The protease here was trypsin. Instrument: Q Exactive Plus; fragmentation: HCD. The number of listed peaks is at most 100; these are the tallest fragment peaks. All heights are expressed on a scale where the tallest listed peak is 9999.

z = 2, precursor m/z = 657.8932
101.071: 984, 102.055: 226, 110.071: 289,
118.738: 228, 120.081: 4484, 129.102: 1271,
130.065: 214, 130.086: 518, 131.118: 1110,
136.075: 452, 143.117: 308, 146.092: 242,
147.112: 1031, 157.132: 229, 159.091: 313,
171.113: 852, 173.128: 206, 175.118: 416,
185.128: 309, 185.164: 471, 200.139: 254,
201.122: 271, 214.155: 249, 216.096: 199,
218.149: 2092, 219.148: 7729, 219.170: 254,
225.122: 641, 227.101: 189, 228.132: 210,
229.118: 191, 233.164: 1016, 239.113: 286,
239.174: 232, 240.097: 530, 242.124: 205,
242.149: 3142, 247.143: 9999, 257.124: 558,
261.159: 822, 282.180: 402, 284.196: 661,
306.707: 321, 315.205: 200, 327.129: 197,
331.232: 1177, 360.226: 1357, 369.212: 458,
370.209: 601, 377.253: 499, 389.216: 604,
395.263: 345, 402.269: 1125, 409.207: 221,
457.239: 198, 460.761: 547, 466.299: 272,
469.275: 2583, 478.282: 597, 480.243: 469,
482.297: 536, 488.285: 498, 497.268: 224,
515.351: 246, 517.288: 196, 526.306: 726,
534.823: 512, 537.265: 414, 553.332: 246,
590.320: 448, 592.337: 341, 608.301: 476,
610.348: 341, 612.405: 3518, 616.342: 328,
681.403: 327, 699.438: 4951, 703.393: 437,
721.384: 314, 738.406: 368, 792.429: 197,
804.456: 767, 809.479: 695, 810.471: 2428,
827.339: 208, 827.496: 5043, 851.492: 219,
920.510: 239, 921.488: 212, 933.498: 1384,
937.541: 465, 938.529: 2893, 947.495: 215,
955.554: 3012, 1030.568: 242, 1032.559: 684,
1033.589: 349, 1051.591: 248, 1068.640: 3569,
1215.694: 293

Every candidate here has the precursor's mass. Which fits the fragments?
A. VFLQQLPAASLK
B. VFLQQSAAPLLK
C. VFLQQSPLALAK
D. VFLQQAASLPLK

Choose C, VFLQQSPLALAK. For the b and y ions, the match counts are 12 for A, 14 for B, 17 for C and 12 for D.

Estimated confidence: very strong
What each peak is:
101.07: imm. Q
120.08: imm. F
129.10: y1-H2O
130.09: y1-NH3
147.11: y1
157.13: int(LA-CO)
185.13: int(LA)
200.14: y2-H2O
201.12: y2-NH3
214.16: int(LQ-CO)
216.10: int(QS)
218.15: y2
219.15: a2
233.16: int(FL-CO)
242.15: int(LQ)
247.14: b2
257.12: int(QQ)
261.16: int(FL)
282.18: int(PLA)
306.71: y6(2+)
331.23: y3
360.23: b3
369.21: int(SPLA)
370.21: int(LQQ)
389.22: int(FLQ)
395.26: int(PLAL)
402.27: y4
457.24: int(LQQS)
466.30: int(PLALA)
469.28: y9-H2O(2+)
478.28: y9(2+)
488.29: b4
515.35: y5
526.31: y10-NH3(2+)
534.82: y10(2+)
612.41: y6
616.34: b5
699.44: y7
809.48: y8-H2O
810.47: y8-NH3
827.50: y8
937.54: y9-H2O
938.53: y9-NH3
955.55: y9
1068.64: y10
Probably mixed in: VALVETLSSQIR [z=2] - b2 171.11, y1 175.12, b3 284.20, y5 590.32, y7 804.46, y8 933.50, y9 1032.56